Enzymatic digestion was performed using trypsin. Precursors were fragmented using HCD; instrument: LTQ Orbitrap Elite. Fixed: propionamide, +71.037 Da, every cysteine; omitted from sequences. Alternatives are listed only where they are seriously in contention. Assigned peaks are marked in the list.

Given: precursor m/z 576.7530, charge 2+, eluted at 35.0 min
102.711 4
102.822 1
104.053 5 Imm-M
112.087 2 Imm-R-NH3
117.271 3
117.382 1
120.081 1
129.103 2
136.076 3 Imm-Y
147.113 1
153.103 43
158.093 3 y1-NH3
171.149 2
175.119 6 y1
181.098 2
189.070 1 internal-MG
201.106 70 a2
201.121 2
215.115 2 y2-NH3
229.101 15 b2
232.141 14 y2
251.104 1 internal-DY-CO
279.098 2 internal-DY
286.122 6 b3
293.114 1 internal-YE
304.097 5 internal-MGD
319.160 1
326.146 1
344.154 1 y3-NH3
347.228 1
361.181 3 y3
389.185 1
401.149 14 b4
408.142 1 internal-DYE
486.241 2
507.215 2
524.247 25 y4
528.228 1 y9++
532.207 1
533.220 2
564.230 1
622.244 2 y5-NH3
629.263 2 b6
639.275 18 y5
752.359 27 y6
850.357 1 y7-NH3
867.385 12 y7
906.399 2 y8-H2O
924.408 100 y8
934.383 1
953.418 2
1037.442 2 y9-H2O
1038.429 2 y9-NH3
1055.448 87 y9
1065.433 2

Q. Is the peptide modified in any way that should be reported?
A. Negative.

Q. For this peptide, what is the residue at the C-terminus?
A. R (arginine).

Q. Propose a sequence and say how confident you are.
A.
1. PMGDIDYEGR, probability 99%

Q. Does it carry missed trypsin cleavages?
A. No missed sites.

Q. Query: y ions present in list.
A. y1, y2, y3, y4, y5, y6, y7, y8 and y9.

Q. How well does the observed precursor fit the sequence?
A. Calc. m/z 576.7531, error -0.2 ppm.